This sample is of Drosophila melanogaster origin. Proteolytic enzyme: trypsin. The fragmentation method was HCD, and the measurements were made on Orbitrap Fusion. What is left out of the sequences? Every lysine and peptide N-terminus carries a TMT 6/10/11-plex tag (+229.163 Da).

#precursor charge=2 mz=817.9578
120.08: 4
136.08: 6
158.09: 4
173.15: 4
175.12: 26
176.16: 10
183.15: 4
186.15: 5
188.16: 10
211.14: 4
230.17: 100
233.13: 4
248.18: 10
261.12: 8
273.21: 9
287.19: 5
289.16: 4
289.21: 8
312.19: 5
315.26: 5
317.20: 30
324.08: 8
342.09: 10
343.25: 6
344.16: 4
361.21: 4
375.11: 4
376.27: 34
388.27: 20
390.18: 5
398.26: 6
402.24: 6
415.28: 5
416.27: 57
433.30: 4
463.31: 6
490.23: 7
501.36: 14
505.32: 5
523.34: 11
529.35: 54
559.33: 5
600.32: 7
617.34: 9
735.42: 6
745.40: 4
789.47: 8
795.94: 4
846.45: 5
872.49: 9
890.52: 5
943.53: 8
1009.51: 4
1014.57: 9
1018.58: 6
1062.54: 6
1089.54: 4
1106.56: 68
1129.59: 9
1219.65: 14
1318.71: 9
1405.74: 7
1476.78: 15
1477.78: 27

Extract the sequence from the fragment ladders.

With m/z 817.9578 and charge 2+, the precursor has a neutral mass of 1633.901 Da.

y ions, from the C-terminus, starting at water plus a proton (19.018):
y1 175.12: +156.10 = R
y(n) 617.34: +442.22 = a gap of unknown composition
y(n) 745.40: +128.06 = Q
y(n) 846.45: +101.05 = T
y(n) 1009.51: +163.06 = Y
y(n) 1106.56: +97.05 = P
y(n) 1219.65: +113.09 = L/I
y(n) 1318.71: +99.06 = V
From the last y ion to the whole peptide (MH+): 316.20 = S with the terminal +229.16

Reading from the N-terminal end, the b series starts at a proton (1.007):
b1 317.20: +316.19 = S with the terminal +229.16
b2 416.27: +99.07 = V
b3 529.35: +113.08 = L/I
b5 789.47: +260.12 = a gap that may be L/I + M(+15.99), or P + Y (this step gives no order)
b6 890.52: +101.05 = T
b7 1018.58: +128.06 = Q

Sequence with mass gaps: SVLPYTQ<gap 442.22>R. Read L as L or I.

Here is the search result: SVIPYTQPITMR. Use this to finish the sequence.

PITM weighs 442.225, for the gap of 442.22.
Total: 1633.906 Da calculated, 1633.901 Da from the precursor.

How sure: 99%
Fragment assignments: immonium Y 136.08, y1-NH3 158.09, y1 175.12, internal IP-CO 183.15, internal IP 211.14, whole tag 230.17, internal PY-CO 233.13, internal PY 261.12, a1 289.21, internal PIT 312.19, b1 317.20, a2 388.27, y3-NH3 390.18, b2-H2O 398.26, b2 416.27, internal PYTQ 490.23, a3 501.36, b3 529.35, y5-NH3 600.32, y5 617.34, y6 745.40, b5 789.47, y7 846.45, b6 890.52, y8 1009.51, b7 1018.58, y9-NH3 1089.54, y9 1106.56, y10 1219.65, y11 1318.71